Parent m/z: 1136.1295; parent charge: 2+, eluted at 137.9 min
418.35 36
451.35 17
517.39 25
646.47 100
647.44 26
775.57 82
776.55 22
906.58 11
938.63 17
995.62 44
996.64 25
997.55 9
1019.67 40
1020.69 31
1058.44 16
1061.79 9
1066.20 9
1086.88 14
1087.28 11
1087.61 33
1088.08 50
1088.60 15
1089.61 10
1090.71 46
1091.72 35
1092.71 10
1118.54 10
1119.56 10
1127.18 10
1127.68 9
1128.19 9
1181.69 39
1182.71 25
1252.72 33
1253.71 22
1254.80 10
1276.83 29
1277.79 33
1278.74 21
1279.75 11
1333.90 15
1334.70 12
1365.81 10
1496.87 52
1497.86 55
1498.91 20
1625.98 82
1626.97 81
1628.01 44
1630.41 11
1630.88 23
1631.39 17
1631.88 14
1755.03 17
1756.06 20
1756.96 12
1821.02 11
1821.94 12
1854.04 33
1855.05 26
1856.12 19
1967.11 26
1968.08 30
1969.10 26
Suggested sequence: (itraq8)-IVEPYIAWGYPNLK(itraq8) (high)
Calculated monoisotopic mass: 2270.2924 Da
Explained intensity: 68%
Cleavages seen: 10 of 13
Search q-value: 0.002
Neutral mass: 2270.244 Da
Order not fixed by the main ion series: P4-Y5, P11-L13
Peak annotations: 418.35 (b1+) | 451.35 (y1+) | 517.39 (b2+) | 646.47 (b3+) | 647.44 (b3+ isotope) | 775.57 (y4+) | 776.55 (y4+ isotope) | 906.58 (b5+) | 938.63 (y5+) | 995.62 (y6+) | 996.64 (y6+ isotope) | 1019.67 (b6+) | 1020.69 (b6+ isotope) | 1090.71 (b7+) | 1091.72 (b7+ isotope) | 1127.18 (p-H2O++) | 1181.69 (y7+) | 1182.71 (y7+ isotope) | 1252.72 (y8+) | 1253.71 (y8+ isotope) | 1276.83 (b8+) | 1333.90 (b9+) | 1334.70 (b9+ isotope) | 1365.81 (y9+) | 1496.87 (b10+) | 1497.86 (b10+ isotope) | 1625.98 (y11+) | 1626.97 (y11+ isotope) | 1755.03 (y12+) | 1756.06 (y12+ isotope) | 1821.02 (b13+) | 1821.94 (b13+ isotope) | 1854.04 (y13+) | 1855.05 (y13+ isotope)

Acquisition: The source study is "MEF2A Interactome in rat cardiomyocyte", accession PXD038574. The sample derives from Rattus norvegicus. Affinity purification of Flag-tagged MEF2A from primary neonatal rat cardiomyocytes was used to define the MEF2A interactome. Protease for the digest: trypsin. Mass spectrometer Orbitrap Fusion, fragmentation CID. Fragment masses are of low resolution, good to about 0.5 m/z.